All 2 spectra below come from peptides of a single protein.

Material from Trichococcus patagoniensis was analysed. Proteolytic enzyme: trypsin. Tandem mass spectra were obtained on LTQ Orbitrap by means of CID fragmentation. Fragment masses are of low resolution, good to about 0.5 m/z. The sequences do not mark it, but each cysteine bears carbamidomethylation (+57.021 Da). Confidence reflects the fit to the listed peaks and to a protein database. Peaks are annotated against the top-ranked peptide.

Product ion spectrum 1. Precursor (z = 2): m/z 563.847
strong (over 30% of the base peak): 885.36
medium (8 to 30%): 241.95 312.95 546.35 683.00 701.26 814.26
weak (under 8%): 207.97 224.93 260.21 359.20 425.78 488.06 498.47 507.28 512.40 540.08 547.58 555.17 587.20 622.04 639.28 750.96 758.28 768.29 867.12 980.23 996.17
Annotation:
y3 +VIK	359.20
y4 +E	488.06
y5 +V	587.20
y6 +N	701.26
y7 +I	814.26
y8 +A	885.36
y9++ +Q	507.28
b2 +LQ	241.95
b3 +A	312.95
b5 +IN	540.08
b6 +V	639.28
b7 +E	768.29
b9 +VI	980.23
b2-NH3	224.93
First choice: LQAINVEVIK - 0.99

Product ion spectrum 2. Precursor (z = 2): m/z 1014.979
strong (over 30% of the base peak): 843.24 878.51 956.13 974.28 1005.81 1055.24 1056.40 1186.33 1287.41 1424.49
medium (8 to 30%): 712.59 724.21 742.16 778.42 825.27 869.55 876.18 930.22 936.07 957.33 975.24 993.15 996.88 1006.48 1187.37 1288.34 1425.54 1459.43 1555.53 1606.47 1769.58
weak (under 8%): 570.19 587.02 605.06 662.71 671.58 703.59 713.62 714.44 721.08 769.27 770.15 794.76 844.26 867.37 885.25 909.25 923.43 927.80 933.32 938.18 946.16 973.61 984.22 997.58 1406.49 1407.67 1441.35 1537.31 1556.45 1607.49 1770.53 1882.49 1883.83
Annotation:
y4	570.19
y9	1055.24
y10 +M	1186.33
y11 +T	1287.41
y12 +H	1424.49
y12++	712.59
y13 +M	1555.53
y13++	778.42
y15++ +AE	878.51
y16++ +D	936.07
b6	605.06
b7 +H	742.16
b8 +T	843.24
b9 +M	974.28
b14	1459.43
b15 +F	1606.47
b16 +Y	1769.58
b17 +L	1882.49
y12-H2O	1406.49
y13-H2O++	769.27
b6-H2O	587.02
b7-H2O	724.21
b8-H2O	825.27
b9-H2O	956.13
b14-H2O	1441.35
a9	946.16
parent-H2O++	1005.81
b8 iso1	844.26
b9 iso1	975.24
y9 iso1	1056.40
y10 iso1	1187.37
y11 iso1	1288.34
y12-H2O iso1	1407.67
y12 iso1	1425.54
y13 iso1	1556.45
b15 iso1	1607.49
b16 iso1	1770.53
First choice: TGDAEMHTMPTSTVFYLK - 0.99

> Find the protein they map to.
Oligopeptide transport system substrate-binding protein (C8U37_10833, A0A2T5IKW5).

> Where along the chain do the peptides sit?
LQAINVEVIK (251-260), TGDAEMHTMPTSTVFYLK (288-305).

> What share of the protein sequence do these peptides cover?
Coverage by residue: 28 of 558 (5%).